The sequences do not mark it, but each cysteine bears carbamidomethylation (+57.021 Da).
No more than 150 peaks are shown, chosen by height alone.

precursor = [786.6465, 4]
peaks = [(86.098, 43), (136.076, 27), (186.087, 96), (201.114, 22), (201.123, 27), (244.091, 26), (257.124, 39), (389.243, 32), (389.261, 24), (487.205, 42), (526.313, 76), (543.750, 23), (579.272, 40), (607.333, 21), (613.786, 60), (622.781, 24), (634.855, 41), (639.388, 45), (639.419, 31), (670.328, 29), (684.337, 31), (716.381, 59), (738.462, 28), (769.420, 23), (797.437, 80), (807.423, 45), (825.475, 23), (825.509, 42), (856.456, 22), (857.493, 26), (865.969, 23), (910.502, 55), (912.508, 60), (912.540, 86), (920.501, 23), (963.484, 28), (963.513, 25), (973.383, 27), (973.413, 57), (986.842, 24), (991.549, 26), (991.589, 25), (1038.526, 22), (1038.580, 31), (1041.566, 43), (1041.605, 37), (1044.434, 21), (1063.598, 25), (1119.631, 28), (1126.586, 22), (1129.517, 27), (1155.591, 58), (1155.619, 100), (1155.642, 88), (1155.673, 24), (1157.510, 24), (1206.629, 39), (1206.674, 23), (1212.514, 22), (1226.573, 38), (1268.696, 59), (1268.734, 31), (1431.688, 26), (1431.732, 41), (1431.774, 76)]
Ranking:
1) ANAPSCDRLEDLASLVYLNESSVLHTLR, 0.90
Chemical formula: C134H219N39O46S
Calculated mass: 3142.5717 Da
Error: -4.7 ppm
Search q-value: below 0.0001
Protein match: Unconventional myosin-XVIIIa (MYO18A, Q92614)
Position in protein: 399-426
Observed mass: 3142.557 Da
Stretches of unproven order: A1-N2, P4-A13, S14-V16, T26-R28
Interpreted peaks:
- 86.098: imm. L/I
- 136.076: imm. Y
- 186.087: b2
- 257.124: b3
- 389.243: y3
- 526.313: y4
- 634.855: y11²⁺
- 639.388: y5
- 716.381: y12²⁺
- 738.462: y6
- 825.509: y7
- 865.969: y15²⁺
- 912.540: y8
- 986.842: y26³⁺
- 1041.566: y9
- 1155.619: y10
- 1212.514: b11-NH3
- 1268.696: y11
- 1431.774: y12

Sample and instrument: The sample was taken from Homo sapiens. Digestion of the proteins employed trypsin. The instrument was TripleTOF 5600.